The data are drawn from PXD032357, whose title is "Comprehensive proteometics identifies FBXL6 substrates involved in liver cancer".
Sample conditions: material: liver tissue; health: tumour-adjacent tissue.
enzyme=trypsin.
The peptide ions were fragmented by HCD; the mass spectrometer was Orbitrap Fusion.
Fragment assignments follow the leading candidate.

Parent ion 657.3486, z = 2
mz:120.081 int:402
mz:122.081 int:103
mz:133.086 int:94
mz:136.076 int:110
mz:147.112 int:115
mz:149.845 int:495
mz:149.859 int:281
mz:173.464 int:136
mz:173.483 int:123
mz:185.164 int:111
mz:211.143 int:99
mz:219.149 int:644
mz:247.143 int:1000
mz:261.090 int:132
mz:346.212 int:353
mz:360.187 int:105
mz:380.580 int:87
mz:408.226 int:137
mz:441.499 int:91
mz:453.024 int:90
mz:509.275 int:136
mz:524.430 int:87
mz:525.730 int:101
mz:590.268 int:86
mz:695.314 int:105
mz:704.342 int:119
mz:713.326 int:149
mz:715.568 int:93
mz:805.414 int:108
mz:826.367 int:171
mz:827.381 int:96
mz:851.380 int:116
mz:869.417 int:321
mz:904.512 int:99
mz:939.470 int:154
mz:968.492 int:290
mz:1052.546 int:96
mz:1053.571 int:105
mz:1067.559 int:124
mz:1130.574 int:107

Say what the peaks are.
m/z 408.226: y2+
m/z 509.275: y3+
m/z 713.326: y5+
m/z 869.417: y7+
m/z 968.492: y8+
m/z 1067.559: y9+
m/z 247.143: b2+
m/z 346.212: b3+
m/z 805.414: b8+
m/z 695.314: y5-H2O+
m/z 219.149: a2+
m/z 120.081: imm(F)

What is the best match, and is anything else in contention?
VFVVGVGM[Oxidation]TK[GG]F
Estimated confidence: firm

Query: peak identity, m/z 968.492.
m/z 968.492 is identified as y8+, representing the last 8 residues (VGVGMTKF), charge 1+.